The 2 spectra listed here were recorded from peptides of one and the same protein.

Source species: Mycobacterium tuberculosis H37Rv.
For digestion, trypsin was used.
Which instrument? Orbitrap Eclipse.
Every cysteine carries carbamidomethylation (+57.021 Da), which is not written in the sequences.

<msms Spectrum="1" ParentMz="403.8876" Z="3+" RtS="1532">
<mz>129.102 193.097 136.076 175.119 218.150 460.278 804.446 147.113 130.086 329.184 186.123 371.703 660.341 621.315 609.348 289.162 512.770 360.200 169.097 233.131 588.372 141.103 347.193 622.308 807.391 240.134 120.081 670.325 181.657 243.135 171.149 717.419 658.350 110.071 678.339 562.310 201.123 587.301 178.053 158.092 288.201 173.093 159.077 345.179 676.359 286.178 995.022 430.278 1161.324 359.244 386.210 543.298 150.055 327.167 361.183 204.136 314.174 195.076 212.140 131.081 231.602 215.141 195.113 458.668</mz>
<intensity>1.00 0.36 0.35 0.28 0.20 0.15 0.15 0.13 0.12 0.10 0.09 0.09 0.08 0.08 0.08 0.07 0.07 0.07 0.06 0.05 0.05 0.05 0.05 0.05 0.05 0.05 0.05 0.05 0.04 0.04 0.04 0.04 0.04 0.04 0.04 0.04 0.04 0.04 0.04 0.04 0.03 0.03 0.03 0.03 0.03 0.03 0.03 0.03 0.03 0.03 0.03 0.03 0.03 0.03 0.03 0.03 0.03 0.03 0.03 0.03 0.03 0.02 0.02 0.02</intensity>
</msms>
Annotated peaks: 147.113 y1 +K; 218.150 y2 +A; 347.193 y3 +E; 460.278 y4 +L; 588.372 y5 +K; 717.419 y6 +E; 804.446 y7 +S; 512.770 y9++ +GY; 186.123 b2 +GK; 129.102 y1-H2O; 130.086 y1-NH3; 201.123 y2-NH3; 329.184 y3-H2O; 286.178 y5-NH3++; 169.097 b2-NH3; 314.174 int. LEA; 327.167 int. SEK-H2O; 345.179 int. SEK; 136.076 immonium Y
Possible identities:
  GKGYSEKLEAK, 99%

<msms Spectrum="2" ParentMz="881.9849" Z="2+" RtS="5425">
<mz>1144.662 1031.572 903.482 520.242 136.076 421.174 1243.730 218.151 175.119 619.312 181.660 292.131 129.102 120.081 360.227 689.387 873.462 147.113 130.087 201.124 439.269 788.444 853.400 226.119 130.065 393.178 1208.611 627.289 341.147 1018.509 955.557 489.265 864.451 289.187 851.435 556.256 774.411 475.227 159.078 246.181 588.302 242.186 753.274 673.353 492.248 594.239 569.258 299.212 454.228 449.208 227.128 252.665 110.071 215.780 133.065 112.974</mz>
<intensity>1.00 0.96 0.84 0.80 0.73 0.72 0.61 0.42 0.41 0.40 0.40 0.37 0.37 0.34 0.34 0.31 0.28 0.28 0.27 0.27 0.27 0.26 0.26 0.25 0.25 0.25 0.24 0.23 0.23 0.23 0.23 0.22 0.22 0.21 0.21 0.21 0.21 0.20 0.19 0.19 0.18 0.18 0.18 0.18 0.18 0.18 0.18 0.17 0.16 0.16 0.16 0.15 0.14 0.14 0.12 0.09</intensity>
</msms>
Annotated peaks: 147.113 y1 +K; 218.151 y2 +A; 289.187 y3 +A; 360.227 y4 +A; 489.265 y5 +E; 689.387 y7 +SL; 788.444 y8 +V; 903.482 y9 +D; 1031.572 y10 +K; 1144.662 y11 +L; 1243.730 y12 +V; 292.131 b3 +AGY; 421.174 b4 +E; 520.242 b5 +V; 619.312 b6 +V; 129.102 y1-H2O; 130.087 y1-NH3; 201.124 y2-NH3; 393.178 a4; 492.248 a5; 873.462 precursor-NH3++; 242.186 int. LK; 449.208 int. GYEV; 136.076 immonium Y
Possible identities:
  AGYEVVLKDVSLEAAAK, 99%

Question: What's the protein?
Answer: Probable fatty oxidation protein FadB (fadB, O53872).

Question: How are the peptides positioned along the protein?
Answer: AGYEVVLKDVSLEAAAK (347-363), GKGYSEKLEAK (364-374).

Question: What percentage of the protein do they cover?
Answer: In residues: 28 of 720, or 4%.